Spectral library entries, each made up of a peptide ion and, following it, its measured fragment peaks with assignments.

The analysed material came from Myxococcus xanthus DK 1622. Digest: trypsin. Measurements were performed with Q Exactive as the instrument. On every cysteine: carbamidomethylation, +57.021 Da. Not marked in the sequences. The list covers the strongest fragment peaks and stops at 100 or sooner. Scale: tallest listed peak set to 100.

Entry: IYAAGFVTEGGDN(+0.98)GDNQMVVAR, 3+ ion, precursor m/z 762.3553
159.092 | 14 / 169.097 | 11 / 169.134 | 32 / 171.113 | 11 /
175.119 | 73 y1 / 183.113 | 10 / 183.150 | 15 / 185.092 | 10 /
197.128 | 24 / 199.108 | 11 / 201.124 | 13 / 203.102 | 13 /
209.091 | 16 / 211.144 | 27 / 215.103 | 11 / 226.119 | 33 /
230.077 | 11 int(GGD) / 231.095 | 15 / 233.165 | 22 / 235.107 | 12 /
242.150 | 14 / 244.130 | 11 / 246.156 | 67 y2 / 249.160 | 50 a2 /
261.160 | 13 / 270.145 | 14 / 276.134 | 12 int(AGF) / 277.155 | 39 b2 /
282.181 | 24 / 326.172 | 15 / 328.188 | 12 / 333.192 | 15 /
345.225 | 100 y3 / 347.173 | 14 int(AAGF) / 348.192 | 26 b3 / 353.681 | 12 /
361.198 | 12 / 410.240 | 36 / 417.215 | 12 / 432.234 | 20 /
444.294 | 63 y4 / 446.240 | 10 / 481.280 | 25 / 491.262 | 12 /
501.743 | 14 / 510.238 | 11 / 562.300 | 15 / 569.295 | 34 /
575.335 | 81 y5 / 584.786 | 11 / 595.324 | 10 a6 / 600.317 | 16 /
606.834 | 61 / 609.302 | 11 / 610.320 | 51 / 623.317 | 21 b6 /
638.311 | 16 / 676.335 | 27 / 703.396 | 26 y6 / 706.358 | 48 /
709.392 | 33 / 710.385 | 12 / 722.385 | 13 b7 / 736.337 | 16 /
741.376 | 19 / 753.397 | 15 / 798.334 | 16 / 805.422 | 20 b8-H2O /
815.440 | 73 / 817.437 | 31 y7 / 821.394 | 27 / 881.456 | 13 /
914.515 | 14 / 932.464 | 21 y8 / 934.465 | 13 b9-H2O / 952.490 | 19 /
961.383 | 16 / 989.493 | 28 y9 / 996.488 | 22 / 1002.497 | 14 /
1005.488 | 10 / 1025.509 | 12 / 1043.547 | 17 / 1048.478 | 10 /
1054.562 | 16 / 1062.448 | 18 / 1084.572 | 14 / 1086.529 | 16 /
1104.515 | 25 y10 / 1109.570 | 16 / 1114.594 | 24 / 1154.542 | 11 /
1155.542 | 17 / 1163.499 | 14 / 1169.582 | 11 / 1219.550 | 10 y11 /
1256.637 | 14 / 1264.547 | 25 / 1313.683 | 10 / 1333.585 | 23 y13
Assignment confidence: firm

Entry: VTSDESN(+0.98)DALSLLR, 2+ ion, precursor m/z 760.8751
110.072 | 23 / 115.087 | 3 / 120.081 | 27 / 127.087 | 3 /
128.107 | 28 / 129.103 | 32 / 130.086 | 13 / 136.076 | 47 /
143.082 | 4 / 143.118 | 3 / 147.113 | 20 / 155.081 | 3 /
155.118 | 10 / 157.061 | 9 / 159.077 | 7 int(DA-CO) / 159.092 | 11 /
161.092 | 5 int(TS-CO) / 166.053 | 4 / 169.133 | 13 / 171.076 | 10 int(TS-H2O) /
171.112 | 8 / 173.092 | 10 / 173.129 | 69 a2 / 175.071 | 9 int(SD-CO) /
175.119 | 44 y1 / 183.113 | 27 b2-H2O / 185.166 | 8 / 187.072 | 4 int(DA) /
189.087 | 9 int(TS) / 197.128 | 9 / 199.072 | 3 int(ES-H2O) / 199.108 | 11 /
200.139 | 3 / 201.087 | 3 / 201.124 | 49 b2 / 203.066 | 31 int(SD) /
207.124 | 4 / 213.087 | 4 / 214.119 | 4 / 215.140 | 4 /
217.081 | 8 int(ES) / 225.123 | 4 / 228.134 | 4 / 235.119 | 4 /
242.151 | 4 / 243.133 | 4 / 244.130 | 4 / 245.077 | 13 int(DE) /
247.074 | 3 / 249.160 | 16 / 260.198 | 9 / 263.106 | 23 /
265.119 | 4 / 270.145 | 21 b3-H2O / 272.124 | 5 / 277.155 | 4 /
283.144 | 5 / 286.102 | 11 int(TSD-H2O) / 288.203 | 18 y2 / 304.112 | 15 int(TSD) /
314.099 | 7 int(SDE-H2O) / 326.170 | 8 / 332.108 | 25 int(SDE) / 355.162 | 7 /
367.162 | 4 / 385.173 | 4 b4-H2O / 401.287 | 12 y3 / 403.181 | 10 b4 /
415.145 | 4 / 433.158 | 14 int(TSDE) / 488.319 | 34 y4 / 514.217 | 3 b5-H2O /
532.228 | 8 b5 / 575.321 | 3 / 601.404 | 19 y5 / 672.440 | 50 y6 /
674.319 | 12 / 686.388 | 8 / 693.336 | 9 / 787.469 | 45 y7 /
825.398 | 3 / 856.460 | 3 / 858.432 | 12 / 902.497 | 62 y8 /
971.508 | 7 y9-H2O / 985.480 | 3 / 989.320 | 4 / 989.525 | 100 y9 /
1005.510 | 4 / 1041.479 | 3 / 1080.495 | 4 / 1100.543 | 10 /
1118.564 | 31 y10 / 1154.531 | 4 / 1216.576 | 4 y11-NH3 / 1233.600 | 29 y11 /
1271.690 | 4 / 1302.623 | 4 y12-H2O / 1320.632 | 62 y12 / 1421.660 | 11 y13
Assignment confidence: firm

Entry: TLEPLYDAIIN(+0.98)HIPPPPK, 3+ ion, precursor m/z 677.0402
141.103 | 9 / 143.118 | 4 / 147.113 | 5 y1 / 155.082 | 3 /
157.134 | 4 int(AI-CO) / 159.092 | 12 / 169.097 | 12 / 169.134 | 3 /
171.114 | 4 y3^2 / 173.129 | 4 / 175.119 | 23 / 181.097 | 3 /
183.112 | 3 / 183.150 | 28 int(PL-CO) / 185.129 | 5 int(AI) / 185.165 | 4 /
186.123 | 3 / 187.144 | 100 a2 / 197.129 | 5 b2-H2O / 198.123 | 2 /
199.181 | 5 int(II-CO) / 200.139 | 4 / 201.124 | 13 int(IN(+0.98)-CO) / 211.145 | 19 int(PL) /
213.086 | 3 / 215.139 | 49 b2 / 217.134 | 5 / 226.119 | 10 /
227.175 | 3 int(II) / 229.118 | 5 int(IN(+0.98)) / 231.097 | 3 / 242.150 | 3 /
244.093 | 3 / 244.129 | 3 / 244.166 | 9 y2 / 246.156 | 3 /
256.166 | 3 / 268.168 | 4 y5^2 / 288.202 | 3 / 301.188 | 4 /
323.209 | 3 y3-H2O / 324.228 | 3 / 341.144 | 4 / 341.219 | 27 y3 /
344.183 | 3 b3 / 347.137 | 3 / 354.213 | 3 / 400.229 | 10 /
438.275 | 15 y4 / 452.273 | 3 / 463.221 | 3 int(LYDA) / 480.258 | 3 /
489.235 | 3 int(PLYD) / 517.313 | 5 / 522.305 | 4 / 535.324 | 47 y5 /
560.275 | 4 int(PLYDA) / 576.315 | 4 / 599.356 | 4 y11^2 / 600.265 | 3 /
602.328 | 4 / 614.107 | 3 / 624.841 | 3 / 671.303 | 3 /
672.892 | 3 / 691.735 | 5 / 694.345 | 16 / 698.391 | 4 /
737.445 | 4 / 738.398 | 13 y13^2 / 741.439 | 4 / 743.766 | 3 /
778.855 | 3 / 793.387 | 8 / 828.401 | 5 / 843.468 | 9 y15^2 /
857.407 | 21 / 900.497 | 5 y8 / 923.449 | 4 / 930.041 | 8 /
944.535 | 4 / 957.473 | 5 / 1013.576 | 5 y9 / 1036.600 | 9 /
1126.654 | 3 y10 / 1151.602 | 4 / 1312.735 | 4 y12
Assignment confidence: good

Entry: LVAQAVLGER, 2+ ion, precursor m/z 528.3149
74.061 | 4 / 84.045 | 6 imm E-H2O / 84.082 | 7 / 86.097 | 100 imm L/I /
89.072 | 6 / 101.071 | 9 imm Q / 102.056 | 4 imm E / 104.053 | 2 /
110.072 | 16 / 112.087 | 2 imm R-NH3 / 115.087 | 2 / 120.081 | 18 /
129.066 | 1 / 129.102 | 11 / 130.086 | 3 / 136.076 | 10 /
141.102 | 3 / 143.118 | 4 int(VA-CO) / 145.061 | 3 / 147.113 | 6 /
150.103 | 2 / 155.081 | 1 / 157.134 | 2 / 158.092 | 3 y1-NH3 /
159.077 | 2 / 159.092 | 9 / 169.097 | 3 / 171.076 | 2 /
171.113 | 5 int(VA) / 173.129 | 1 / 175.119 | 19 y1 / 183.077 | 6 /
183.149 | 2 / 185.165 | 98 a2 / 187.144 | 2 / 197.128 | 1 /
198.088 | 1 / 200.103 | 14 int(AQ) / 201.124 | 2 / 209.103 | 3 /
213.160 | 44 b2 / 215.138 | 1 / 216.098 | 2 / 235.119 | 2 /
270.181 | 4 int(VLG) / 271.140 | 6 int(AQA) / 284.197 | 7 b3 / 299.171 | 4 int(VAQ) /
301.223 | 2 / 311.171 | 1 / 361.183 | 9 y3 / 370.209 | 3 int(VAQA) /
377.714 | 2 y7-H2O^2 / 390.209 | 3 / 409.220 | 3 / 416.214 | 2 /
457.243 | 2 y4-NH3 / 460.240 | 12 / 464.716 | 2 / 474.268 | 13 y4 /
477.243 | 4 / 483.294 | 2 b5 / 524.247 | 2 / 573.335 | 14 y5 /
575.268 | 2 / 624.309 | 2 / 628.816 | 3 / 644.373 | 31 y6 /
655.286 | 4 / 659.333 | 1 / 674.340 | 3 / 725.355 | 1 /
755.410 | 4 y7-NH3 / 757.416 | 2 / 772.431 | 14 y7 / 808.430 | 3 /
812.380 | 2 / 826.434 | 3 y8-NH3 / 841.366 | 3 / 843.468 | 56 y8 /
844.458 | 26 / 845.449 | 1 / 886.503 | 1 / 942.540 | 4 y9 /
943.527 | 3
Assignment confidence: firm

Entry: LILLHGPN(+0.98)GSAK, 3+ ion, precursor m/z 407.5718
86.097 | 100 imm L/I / 110.072 | 25 imm H / 120.081 | 6 / 129.102 | 10 y1-H2O /
130.086 | 6 y1-NH3 / 136.076 | 1 / 138.066 | 2 / 147.113 | 8 y1 /
166.061 | 2 / 171.149 | 2 / 173.129 | 1 / 175.119 | 4 /
183.149 | 3 / 185.092 | 3 int(PN(+0.98)-CO) / 187.144 | 3 / 195.088 | 4 int(HG) /
199.181 | 41 a2 / 201.123 | 1 y2-NH3 / 211.145 | 1 / 213.087 | 4 int(PN(+0.98)) /
218.150 | 2 y2 / 223.155 | 2 int(LH-CO) / 227.175 | 11 b2 / 234.124 | 2 /
251.150 | 6 int(LH) / 276.167 | 1 / 288.203 | 1 / 305.182 | 2 y3 /
308.171 | 1 int(LHG) / 336.167 | 1 / 341.697 | 2 / 346.225 | 2 /
350.703 | 21 / 362.204 | 5 y4 / 364.235 | 6 int(LLH) / 375.681 | 2 y8-H2O^2 /
384.685 | 29 y8^2 / 389.190 | 1 / 401.287 | 1 / 421.256 | 1 int(LLHG) /
423.709 | 2 / 441.228 | 4 y9^2 / 453.774 | 2 / 477.230 | 5 y5 /
488.319 | 7 / 497.769 | 6 y10^2 / 511.287 | 2 / 554.315 | 2 y11^2 /
556.274 | 1 y6-H2O / 574.283 | 6 y6 / 589.347 | 1 / 603.346 | 11 /
613.296 | 2 y7-H2O / 622.258 | 2 / 631.305 | 17 y7 / 696.403 | 1 /
700.399 | 8 / 750.355 | 1 y8-H2O / 768.363 | 6 y8 / 881.448 | 1 y9
Assignment confidence: firm